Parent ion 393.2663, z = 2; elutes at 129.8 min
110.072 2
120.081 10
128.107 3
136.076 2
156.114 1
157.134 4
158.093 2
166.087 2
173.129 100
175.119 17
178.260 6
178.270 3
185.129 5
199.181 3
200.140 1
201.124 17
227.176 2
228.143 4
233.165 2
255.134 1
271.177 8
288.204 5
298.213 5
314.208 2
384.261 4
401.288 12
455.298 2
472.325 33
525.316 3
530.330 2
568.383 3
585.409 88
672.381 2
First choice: SILALLR
Probability: 99%
Chemical formula: C36H68N10O9; Calculated mass: 784.5171 Da; Error: +1.2 ppm; Intensity explained: 87%; Bond coverage: 5 of 6; Precursor neutral mass: 784.518 Da
Labelled peaks: 157.134 -> int LA-CO; 158.093 -> y1-NH3; 173.129 -> a2; 175.119 -> y1; 185.129 -> int LA; 199.181 -> int IL-CO; 201.124 -> b2; 227.176 -> int IL; 271.177 -> y2-NH3; 288.204 -> y2; 298.213 -> int ILA; 314.208 -> b3; 384.261 -> precursor-H2O^2; 401.288 -> y3; 455.298 -> y4-NH3; 472.325 -> y4; 568.383 -> y5-NH3; 585.409 -> y5

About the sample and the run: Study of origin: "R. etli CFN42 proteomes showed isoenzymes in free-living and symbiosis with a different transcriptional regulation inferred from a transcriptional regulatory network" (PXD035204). This one is from Rhizobium etli CFN 42. The sample: strain: CFN42; material: free-living cells; setting: free-living culture; time: 6 h growth; medium: minimal medium with ammonium chloride and succinate. Enzymatic digestion was performed using trypsin. Instrument = LTQ; fragmentation = HCD.